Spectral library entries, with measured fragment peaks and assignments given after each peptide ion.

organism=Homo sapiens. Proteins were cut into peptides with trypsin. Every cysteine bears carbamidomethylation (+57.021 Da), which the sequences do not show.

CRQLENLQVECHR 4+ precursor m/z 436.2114
175.119(31) "y_1+"
183.112(8)
200.139(12)
209.105(9)
223.104(7) "b_3++"
275.960(16)
293.971(100)
300.112(14) "b_2-NH3+"
311.971(8)
317.140(33) "b_2+"
338.997(10)
339.165(8)
373.936(12)
384.781(7)
406.176(12) "y_6-NH3++"
417.202(8) "a_3+"
445.198(69) "b_3+"
472.206(36) "y_3+"
558.282(27) "b_4+"
601.252(25) "y_4+"
700.322(34) "y_5+"
772.808(10)
828.376(14) "y_6+"
Certainty: 99%

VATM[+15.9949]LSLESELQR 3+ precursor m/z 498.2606
130.050(2)
143.118(13) "a_2+"
171.076(3)
171.113(11) "b_2+"
173.128(6) "int LS-CO"
175.119(31) "y_1+"
189.087(6) "int ES-CO"
197.128(3)
199.071(4) "int ES-H2O"
201.125(2) "int LS"
214.053(9)
215.139(2)
217.082(16) "int ES"
231.080(6) "int TM[+15.9949]-H2O"
233.130(3) "int M[+15.9949]L-CO"
242.151(4) "int LQ"
249.090(19) "int TM[+15.9949]"
261.125(9) "int M[+15.9949]L"
268.142(3)
286.152(17) "y_2-NH3+"
296.161(3)
301.154(14)
303.177(31) "y_2+"
320.127(9) "int ATM[+15.9949]"
330.110(4)
330.166(4) "int SLE"
348.159(3) "int M[+15.9949]LS"
399.234(10) "y_3-NH3+"
401.185(12) "b_4-H2O+"
416.262(56) "y_3+"
417.258(4)
419.194(5) "b_4+"
443.247(3) "int LSLE"
449.207(4) "int TM[+15.9949]LS"
454.265(4)
470.206(10)
488.221(5)
504.284(9) "a_5+"
527.293(4) "y_4-H2O+"
532.281(3) "b_5+"
545.303(22) "y_4+"
583.292(5)
601.301(9) "b_6-H2O+"
615.308(9) "y_5-NH3+"
619.312(4) "b_6+"
632.335(100) "y_5+"
743.366(24) "y_6-H2O+"
761.377(38) "y_6+"
856.465(4)
874.466(10) "y_7+"
943.479(4) "y_8-H2O+"
Certainty: 99%

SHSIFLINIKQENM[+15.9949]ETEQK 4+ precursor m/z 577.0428
120.081(32) "imm F"
129.102(75) "y_1-H2O+"
130.086(9) "y_1-NH3+"
144.572(4)
147.113(22) "y_1+"
173.128(6) "int SI-CO"
183.112(9) "int SI-H2O"
195.089(5)
197.103(8) "a_2+"
200.139(43) "int IN-CO"
201.123(6) "int SI"
203.103(5)
208.071(10)
222.123(6)
225.098(70) "b_2+"
228.133(38) "int IN"
239.149(6)
240.133(10)
257.161(23) "y_2-H2O+"
258.106(5) "int QE"
258.145(33) "y_2-NH3+"
275.170(26) "y_2+"
277.085(6) "int M[+15.9949]E"
294.118(24) "b_3-H2O+"
312.129(29) "b_3+"
329.188(7)
338.182(6) "int HSI"
355.069(6)
386.202(30) "y_3-H2O+"
404.213(8) "y_3+"
407.205(39) "b_4-H2O+"
425.213(27) "b_4+"
467.258(7)
505.262(32) "y_4+"
536.820(11)
544.288(11) "a_5+"
554.271(35) "b_5-H2O+"
572.280(88) "b_5+"
608.796(26) "y_10-CH4SO++"
616.291(9) "y_5-H2O+"
616.846(7)
634.303(23) "y_5+"
640.797(27) "y_10++"
657.369(10) "a_6+"
667.354(45) "b_6-H2O+"
685.367(100) "b_6+"
697.835(9)
754.344(24) "y_12++"
798.458(10) "b_7+"
1071.484(8)
1088.496(10)
1152.487(23) "y_9+"
Certainty: 99%

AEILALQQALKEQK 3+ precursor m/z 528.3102
129.066(4)
129.102(20) "y_1-H2O+"
130.086(9) "y_1-NH3+"
131.118(3)
136.076(2)
147.113(11) "y_1+"
155.081(23)
157.133(26) "int LA-CO"
159.092(2)
159.113(3)
164.071(3)
170.060(2)
173.092(83) "a_2+"
181.096(10)
185.128(28) "int LA"
189.124(2)
199.180(30) "int IL-CO"
201.087(100) "b_2+"
215.138(4)
225.123(4)
227.175(28) "int IL"
239.112(3)
240.097(8)
240.134(5)
242.150(16) "int LQ"
242.186(2) "int LK"
253.191(3)
257.124(3) "int QQ"
257.161(9) "y_2-H2O+"
258.145(14) "y_2-NH3+"
275.170(16) "y_2+"
286.177(4) "a_3+"
298.212(27) "int ILA"
311.134(10)
313.186(13) "int ALQ"
314.170(20) "b_3+"
328.158(3) "int QQA"
370.208(4) "int LQQ"
386.203(19) "y_3-H2O+"
404.213(10) "y_3+"
414.236(4) "y_7-NH3++"
441.244(4) "int ALQQ"
469.260(5)
469.754(4)
477.772(20) "y_8-H2O++"
478.264(26) "y_8-NH3++"
486.776(12) "y_8++"
495.254(4)
532.306(23) "y_4+"
543.319(28) "y_9++"
570.329(9) "y_10-NH3++"
578.837(46) "y_10++"
625.364(5)
626.866(4) "y_11-NH3++"
635.376(28) "y_11++"
645.396(22) "y_5+"
669.334(4)
691.923(16) "y_12++"
716.429(25) "y_6+"
809.426(4)
826.465(10)
827.457(17) "y_7-NH3+"
828.474(4)
844.488(19) "y_7+"
955.526(18) "y_8-NH3+"
972.543(11) "y_8+"
1085.629(11) "y_9+"
1156.673(4) "y_10+"
Certainty: 99%